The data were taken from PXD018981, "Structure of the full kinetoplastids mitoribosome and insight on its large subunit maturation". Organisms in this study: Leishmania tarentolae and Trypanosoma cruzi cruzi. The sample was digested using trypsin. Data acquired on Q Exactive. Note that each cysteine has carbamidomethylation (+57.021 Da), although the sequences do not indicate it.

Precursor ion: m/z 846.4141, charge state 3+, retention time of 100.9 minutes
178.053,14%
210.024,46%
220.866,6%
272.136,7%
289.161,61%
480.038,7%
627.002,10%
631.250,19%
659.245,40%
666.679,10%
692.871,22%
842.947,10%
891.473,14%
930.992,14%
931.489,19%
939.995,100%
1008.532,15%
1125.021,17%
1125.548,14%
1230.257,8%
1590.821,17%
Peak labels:
y2 +NR: 289.16
y12 2+: 692.87
y15 2+ +GKD: 842.95
y16 2+ +P: 891.47
y17 2+ +P: 940.00
y18 2+ +H: 1008.53
b6: 659.25
b21 2+: 1125.02
y2-NH3: 272.14
y17-H2O 2+: 930.99
y17-NH3 2+: 931.49
a6: 631.25
Best hit: GMMAMHPPGKDGLLMPDRVVDNR
Probability: 90%
Competing matches: none
Elemental formula: C106H177N33O31S4; Intensity explained: 72%; Bond coverage: 6 of 22; Observed mass: 2536.220 Da; Order taken from the database: G1-M5, G9-D11, G12-D21, N22-R23